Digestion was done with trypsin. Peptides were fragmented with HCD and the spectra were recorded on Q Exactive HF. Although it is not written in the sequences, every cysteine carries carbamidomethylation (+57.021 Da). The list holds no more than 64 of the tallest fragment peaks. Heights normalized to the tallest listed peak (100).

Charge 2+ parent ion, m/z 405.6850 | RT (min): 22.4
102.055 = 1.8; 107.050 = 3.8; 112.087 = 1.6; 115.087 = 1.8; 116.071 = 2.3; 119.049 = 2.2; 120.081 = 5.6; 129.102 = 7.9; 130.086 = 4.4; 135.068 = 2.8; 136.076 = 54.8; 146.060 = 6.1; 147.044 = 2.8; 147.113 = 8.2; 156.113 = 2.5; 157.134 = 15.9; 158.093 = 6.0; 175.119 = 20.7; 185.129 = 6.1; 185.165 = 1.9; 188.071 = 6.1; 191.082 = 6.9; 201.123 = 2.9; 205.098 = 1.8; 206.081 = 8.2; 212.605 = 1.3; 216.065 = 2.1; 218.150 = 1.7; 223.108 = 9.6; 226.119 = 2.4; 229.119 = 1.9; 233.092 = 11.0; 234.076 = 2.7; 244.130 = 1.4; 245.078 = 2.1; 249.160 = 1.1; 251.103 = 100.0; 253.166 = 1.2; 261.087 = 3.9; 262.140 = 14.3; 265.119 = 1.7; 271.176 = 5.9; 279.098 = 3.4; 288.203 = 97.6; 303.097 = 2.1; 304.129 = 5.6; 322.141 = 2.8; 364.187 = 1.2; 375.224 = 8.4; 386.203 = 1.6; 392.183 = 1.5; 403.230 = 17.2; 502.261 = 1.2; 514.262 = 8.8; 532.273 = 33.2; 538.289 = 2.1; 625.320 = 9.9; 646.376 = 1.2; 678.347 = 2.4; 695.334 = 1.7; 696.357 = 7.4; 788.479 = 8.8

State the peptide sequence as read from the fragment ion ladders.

Neutral mass 809.355 Da (precursor m/z 405.6850, 2+).

y-ion series, C-terminus onward, starting at 19.018 (water plus a proton):
y1 147.113: +128.095 = K
y2 218.150: +71.037 = A
y4 403.230: +185.080 = a gap, perhaps A + N, or G + Q
y5 532.273: +129.043 = E
y6 695.334: +163.061 = Y
Delta mass, final y ion to intact peptide (MH+): 115.03 = D

These singly charged ions give only part of the sequence: DYE[gap 185.080]AK.

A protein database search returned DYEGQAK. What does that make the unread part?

- GQ: calculated 185.080, observed 185.080
Its calculated mass is 809.356 Da, and the precursor gives 809.355.

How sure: 98%
Fragment annotation: 251.103 a2; 136.076 imm Y; 532.273 y5; 403.230 y4; 514.262 y5-H2O; 147.113 y1; 129.102 y1-H2O; 130.086 y1-NH3; 261.087 b2-H2O; 279.098 b2; 201.123 y2-NH3; 102.055 imm E; 218.150 y2; 695.334 y6; 386.203 y4-NH3